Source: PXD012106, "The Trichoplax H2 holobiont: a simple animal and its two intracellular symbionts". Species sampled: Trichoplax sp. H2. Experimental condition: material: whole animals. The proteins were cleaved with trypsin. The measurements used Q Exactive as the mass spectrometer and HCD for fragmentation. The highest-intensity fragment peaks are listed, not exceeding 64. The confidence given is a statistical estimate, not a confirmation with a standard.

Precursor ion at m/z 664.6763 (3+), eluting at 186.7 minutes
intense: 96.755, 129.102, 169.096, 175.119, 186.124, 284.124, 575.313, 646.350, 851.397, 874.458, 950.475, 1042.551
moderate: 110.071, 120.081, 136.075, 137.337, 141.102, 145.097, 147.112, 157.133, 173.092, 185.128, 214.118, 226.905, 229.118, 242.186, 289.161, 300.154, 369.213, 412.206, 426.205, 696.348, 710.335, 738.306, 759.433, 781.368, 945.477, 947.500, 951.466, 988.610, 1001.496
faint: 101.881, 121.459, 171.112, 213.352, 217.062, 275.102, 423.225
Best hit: ATNGEHQLVPADIASEAIR (almost certain, 99%)
Molecular formula: C84H138N26O30
Calculated mass: 1991.0072 Da
Error: -0.1 ppm
Observed mass: 1991.007 Da
Fragment annotation:
mz,ion
175.119,y1
575.313,y5
646.350,y6
759.433,y7
874.458,y8
1042.551,y10
173.092,b2
738.306,b7
851.397,b8
426.205,b8^2
950.475,b9
145.097,a2
141.102,internal PA-CO
157.133,internal IA-CO
169.096,internal PA
185.128,internal IA
229.118,internal DI
284.124,internal PAD
300.154,internal ADI
110.071,imm(H)